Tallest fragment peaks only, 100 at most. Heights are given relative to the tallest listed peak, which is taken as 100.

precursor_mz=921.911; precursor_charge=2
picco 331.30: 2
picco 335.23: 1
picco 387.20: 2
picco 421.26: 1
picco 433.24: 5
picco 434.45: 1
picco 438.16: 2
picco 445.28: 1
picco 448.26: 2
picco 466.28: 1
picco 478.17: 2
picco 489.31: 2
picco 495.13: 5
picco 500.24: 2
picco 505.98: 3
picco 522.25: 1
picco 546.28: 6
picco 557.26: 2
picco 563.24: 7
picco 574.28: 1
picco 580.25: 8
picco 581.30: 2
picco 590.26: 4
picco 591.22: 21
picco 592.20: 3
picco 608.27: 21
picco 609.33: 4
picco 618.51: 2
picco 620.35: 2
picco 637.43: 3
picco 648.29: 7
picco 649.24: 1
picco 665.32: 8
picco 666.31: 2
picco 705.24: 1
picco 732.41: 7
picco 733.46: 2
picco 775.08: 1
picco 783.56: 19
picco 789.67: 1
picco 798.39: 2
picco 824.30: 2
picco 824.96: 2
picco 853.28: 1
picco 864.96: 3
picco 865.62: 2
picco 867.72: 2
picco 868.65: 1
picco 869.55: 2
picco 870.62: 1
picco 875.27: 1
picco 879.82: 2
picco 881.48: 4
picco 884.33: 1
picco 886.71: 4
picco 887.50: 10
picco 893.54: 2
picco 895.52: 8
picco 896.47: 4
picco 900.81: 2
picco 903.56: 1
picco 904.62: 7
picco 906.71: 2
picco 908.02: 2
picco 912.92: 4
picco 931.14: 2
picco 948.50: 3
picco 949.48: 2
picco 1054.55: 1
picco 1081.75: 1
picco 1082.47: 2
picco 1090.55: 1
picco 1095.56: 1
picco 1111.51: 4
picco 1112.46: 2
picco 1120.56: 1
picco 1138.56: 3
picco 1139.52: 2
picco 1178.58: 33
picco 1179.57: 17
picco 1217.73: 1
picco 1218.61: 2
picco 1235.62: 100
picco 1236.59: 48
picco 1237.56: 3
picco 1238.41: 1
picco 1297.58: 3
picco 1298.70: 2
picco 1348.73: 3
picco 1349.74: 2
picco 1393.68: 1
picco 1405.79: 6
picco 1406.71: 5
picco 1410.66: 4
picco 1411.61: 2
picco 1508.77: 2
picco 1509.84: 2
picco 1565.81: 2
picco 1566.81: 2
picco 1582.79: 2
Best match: NYC[+57.0215]GLPGE[+57.0215]YWLGNDK - 0.90
Mods: carbamidomethylation on C3 and carbamidomethylation on E8; Theoretical neutral mass: 1841.8043 Da; Bond coverage: 10 of 14; Protein's organism: Homo sapiens
Fragment assignments: [(433.24, "y4"), (438.16, "b3"), (495.13, "b4"), (546.28, "y5"), (580.25, "a5"), (590.26, "b5-18"), (591.22, "b5-17"), (592.20, "b5-17 iso1"), (608.27, "b5"), (609.33, "b5 iso1"), (732.41, "y6"), (733.46, "y6 iso1"), (783.56, "y13(2+)"), (864.96, "y14(2+)"), (895.52, "y7"), (896.47, "y7 iso1"), (912.92, "parent-18(2+)"), (948.50, "b8"), (949.48, "b8 iso1"), (1111.51, "b9"), (1112.46, "b9 iso1"), (1138.56, "y9"), (1139.52, "y9 iso1"), (1235.62, "y10"), (1236.59, "y10 iso1"), (1297.58, "b10"), (1298.70, "b10 iso1"), (1348.73, "y11"), (1349.74, "y11 iso1"), (1405.79, "y12"), (1406.71, "y12 iso1"), (1410.66, "b11"), (1411.61, "b11 iso1"), (1565.81, "y13"), (1566.81, "y13 iso1")]

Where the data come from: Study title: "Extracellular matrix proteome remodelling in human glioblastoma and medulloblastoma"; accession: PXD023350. The specimen is from Homo sapiens. The study compares the extracellular matrix proteome of decellularized medulloblastoma and glioblastoma tumor samples with each other and with decellularized normal brain tissue from the matching sites. Label-free proteomics identified differentially abundant matrix proteins, which were then validated on tissue arrays and public expression datasets. Peptides were generated by digestion with trypsin. Spectra were recorded on LTQ Orbitrap Velos using CID fragmentation. Fragment masses are of low resolution, good to about 0.5 m/z.